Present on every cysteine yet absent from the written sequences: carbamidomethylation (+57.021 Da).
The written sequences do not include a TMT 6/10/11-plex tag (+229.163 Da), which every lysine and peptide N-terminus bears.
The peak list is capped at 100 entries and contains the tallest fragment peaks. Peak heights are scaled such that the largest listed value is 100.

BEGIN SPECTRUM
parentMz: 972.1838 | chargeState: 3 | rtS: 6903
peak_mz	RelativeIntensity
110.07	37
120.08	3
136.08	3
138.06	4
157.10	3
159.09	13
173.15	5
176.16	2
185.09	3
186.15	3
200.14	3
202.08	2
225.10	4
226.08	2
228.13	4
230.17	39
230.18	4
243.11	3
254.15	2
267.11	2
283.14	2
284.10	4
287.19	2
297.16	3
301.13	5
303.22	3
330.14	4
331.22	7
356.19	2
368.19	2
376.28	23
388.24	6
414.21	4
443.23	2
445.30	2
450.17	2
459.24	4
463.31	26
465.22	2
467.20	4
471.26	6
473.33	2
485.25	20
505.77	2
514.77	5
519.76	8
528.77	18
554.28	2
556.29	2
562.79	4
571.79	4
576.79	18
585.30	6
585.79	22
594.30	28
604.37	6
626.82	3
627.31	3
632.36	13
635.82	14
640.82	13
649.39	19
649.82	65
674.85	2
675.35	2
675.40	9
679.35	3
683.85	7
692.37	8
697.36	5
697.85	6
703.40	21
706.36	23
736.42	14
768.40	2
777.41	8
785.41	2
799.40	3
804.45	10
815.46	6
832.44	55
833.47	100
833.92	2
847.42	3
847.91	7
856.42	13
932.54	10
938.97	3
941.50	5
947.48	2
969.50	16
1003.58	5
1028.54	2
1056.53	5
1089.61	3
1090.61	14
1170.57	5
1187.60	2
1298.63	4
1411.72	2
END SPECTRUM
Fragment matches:
mz,ion
376.28,y1 +K
463.31,y2 +S
649.39,y3 +W
736.42,y4 +S
833.47,y5 +P
932.54,y6 +V
1003.58,y7 +A
1090.61,y8 +S
331.22,b1 +T
388.24,b2 +G
632.36,b4 +PF
703.40,b5 +A
832.44,b6 +E
969.50,b7 +H
485.25,b7^2
1056.53,b8 +S
528.77,b8^2
1170.57,b9 +N
585.79,b9^2
1298.63,b10 +Q
649.82,b10^2
1411.72,b11 +L
706.36,b11^2
799.40,b12^2 +W
856.42,b13^2 +N
445.30,y2-H2O
815.46,y5-H2O
519.76,b8-H2O^2
576.79,b9-H2O^2
640.82,b10-H2O^2
697.36,b11-H2O^2
697.85,b11-NH3^2
847.42,b13-H2O^2
847.91,b13-NH3^2
947.48,b15-H2O^2
303.22,a1
604.37,a4
675.40,a5
804.45,a6
941.50,a7
1028.54,a8
157.10,int. PS-CO
185.09,int. PS
200.14,int. NI-CO
202.08,int. SN
225.10,int. HS
228.13,int. NI
243.11,int. NQ
267.11,int. EH
301.13,int. WN
330.14,int. SNQ
356.19,int. NQL
414.21,int. LWN
443.23,int. SNQL
467.20,int. HSNQ
110.07,imm H
120.08,imm F
159.09,imm W
230.17,intact tag
ID: TGPFAEHSNQLWNISAVPSWSK
Match probability: 0.99
Close rivals: -
Mods: only the fixed ones; Calculated monoisotopic mass: 2913.5179 Da; Precursor error: +4.0 ppm; Bond coverage: 20 of 21; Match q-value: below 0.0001; From protein: Serine/threonine-protein phosphatase 2A activator (PTPA, Q15257); Protein positions: 300-321; Measured neutral mass: 2913.530 Da; Order not shown by the fragments: P3-F4

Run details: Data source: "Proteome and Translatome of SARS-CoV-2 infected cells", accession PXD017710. The analysed material came from Homo sapiens. Conditions of this sample: run type: fraction series; material: cells; fraction: 7. enzyme=trypsin. Tandem mass spectra were obtained on Q Exactive HF by means of HCD fragmentation.